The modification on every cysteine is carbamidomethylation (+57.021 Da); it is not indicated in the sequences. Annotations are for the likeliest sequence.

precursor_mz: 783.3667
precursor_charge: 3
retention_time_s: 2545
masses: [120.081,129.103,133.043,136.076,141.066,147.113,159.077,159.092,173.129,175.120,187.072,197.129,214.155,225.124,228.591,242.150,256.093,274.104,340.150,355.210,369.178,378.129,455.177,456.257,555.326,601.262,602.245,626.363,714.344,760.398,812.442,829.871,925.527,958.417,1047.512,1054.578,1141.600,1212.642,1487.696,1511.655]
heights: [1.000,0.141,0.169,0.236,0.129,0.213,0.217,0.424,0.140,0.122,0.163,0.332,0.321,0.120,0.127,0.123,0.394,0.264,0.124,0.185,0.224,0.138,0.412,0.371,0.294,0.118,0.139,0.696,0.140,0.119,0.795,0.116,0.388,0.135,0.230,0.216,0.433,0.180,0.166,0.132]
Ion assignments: immonium F at 120.081, y(1)-H2O at 129.103, immonium C(cam) at 133.043, internal AS-H2O at 141.066, y(1) at 147.113, internal AS at 159.077, immonium W at 159.092, a(2) at 214.155, b(2)-NH3 at 225.124, b(2) at 242.150, b(3)-NH3 at 340.150, y(3) at 355.210, internal DDF at 378.129, b(4)-NH3 at 455.177, y(4) at 456.257, y(5) at 555.326, b(5)-H2O at 601.262, b(5)-NH3 at 602.245, y(6) at 626.363, b(6)-H2O at 714.344, y(7) at 812.442, y(8) at 925.527, b(8)-H2O at 958.417, y(9) at 1054.578, y(10) at 1141.600, y(11) at 1212.642, y(13) at 1487.696
Best match: QLDDFLEDCASELWAVTHAK
Conf.: confident
Modifications: only the fixed ones; Elemental formula: C103H154N26O35S; Theoretical neutral mass: 2347.0791 Da; Error: -0.3 ppm; Backbone bonds with an ion: 12 of 19; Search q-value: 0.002; Observed mass: 2347.078 Da

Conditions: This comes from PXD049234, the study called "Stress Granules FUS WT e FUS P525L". Sampled organism(s): Homo sapiens. Conditions of this sample: material: stress granule immunoprecipitate; genotype: FUS P525L; treatment: anti-GFP pull-down (GFP-G3BP1); stress: sodium arsenite 0.5 mM. Proteolysis was carried out with trypsin. MS/MS on Orbitrap Exploris 480, fragmentation by HCD.